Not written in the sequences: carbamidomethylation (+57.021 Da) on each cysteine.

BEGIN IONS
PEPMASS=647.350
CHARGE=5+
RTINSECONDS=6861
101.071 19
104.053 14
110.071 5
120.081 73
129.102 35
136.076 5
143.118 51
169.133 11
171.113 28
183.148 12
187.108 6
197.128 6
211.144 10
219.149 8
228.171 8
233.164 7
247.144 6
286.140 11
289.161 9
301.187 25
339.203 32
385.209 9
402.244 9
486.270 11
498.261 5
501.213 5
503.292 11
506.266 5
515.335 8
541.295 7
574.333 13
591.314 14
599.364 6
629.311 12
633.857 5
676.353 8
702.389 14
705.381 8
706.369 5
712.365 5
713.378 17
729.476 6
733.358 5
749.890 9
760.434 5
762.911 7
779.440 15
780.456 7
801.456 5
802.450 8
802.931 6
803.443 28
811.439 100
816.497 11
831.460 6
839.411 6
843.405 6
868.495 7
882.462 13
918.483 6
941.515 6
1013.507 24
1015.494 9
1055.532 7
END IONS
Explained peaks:
101.071,immonium Q
104.053,immonium M
110.071,immonium H
120.081,immonium F
129.102,y1-H2O
143.118,a2
169.133,internal-PV-CO
171.113,b2
183.148,internal-PL-CO
187.108,y2-NH3
197.128,internal-PV
211.144,internal-PL
228.171,internal-VK
286.140,b3
301.187,y3
339.203,internal-PLQ
385.209,b4
486.270,internal-PLQF
501.213,internal-PGNTM
541.295,y15+++
676.353,b13++
713.378,y13++
749.890,b14++
762.911,y14++
779.440,y15-CH4SO++
802.931,y15-NH3++
811.439,y15++
882.462,b9
941.515,y17++
1013.507,b10
1055.532,y9
Assignment: AVDVKPGNTMPLQFIPVGSIIHNVEM[Oxidation]KPGK (probable)
Modified residues: oxidation on M26; Share of listed intensity explained: 68%; Order not shown by the fragments: A1-V2, K5-T9, P11-Q13, G18-I21, H22-K27, P28-K30

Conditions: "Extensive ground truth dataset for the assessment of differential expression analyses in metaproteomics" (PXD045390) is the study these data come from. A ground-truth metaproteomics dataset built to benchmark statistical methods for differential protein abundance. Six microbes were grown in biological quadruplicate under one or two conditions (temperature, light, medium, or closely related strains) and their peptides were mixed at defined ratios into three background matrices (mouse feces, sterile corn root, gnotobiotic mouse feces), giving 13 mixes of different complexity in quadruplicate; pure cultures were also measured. The digestion used trypsin. Fragment spectra were generated by HCD and measured on Orbitrap Exploris 480.